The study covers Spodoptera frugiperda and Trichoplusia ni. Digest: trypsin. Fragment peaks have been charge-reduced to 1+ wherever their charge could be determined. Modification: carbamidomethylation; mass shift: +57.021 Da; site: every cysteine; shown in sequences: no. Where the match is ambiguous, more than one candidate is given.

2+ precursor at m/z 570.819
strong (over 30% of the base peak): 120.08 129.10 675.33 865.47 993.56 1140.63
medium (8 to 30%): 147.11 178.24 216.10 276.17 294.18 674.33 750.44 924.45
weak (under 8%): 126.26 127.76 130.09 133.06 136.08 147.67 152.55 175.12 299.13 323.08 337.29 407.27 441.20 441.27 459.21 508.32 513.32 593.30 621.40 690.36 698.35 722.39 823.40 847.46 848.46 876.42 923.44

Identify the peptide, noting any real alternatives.
FKDELTLFK, 0.99

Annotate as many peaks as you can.
immonium F at 120.08, y1-H2O at 129.10, y1-NH3 at 130.09, y1 at 147.11, b2 at 276.17, y2 at 294.18, y3 at 407.27, internal DELT at 459.21, y4 at 508.32, y5 at 621.40, y6 at 750.44, b7 at 847.46, y7 at 865.47, y8 at 993.56, precursor at 1140.63

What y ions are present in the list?
y1, y2, y3, y4, y5, y6, y7 and y8.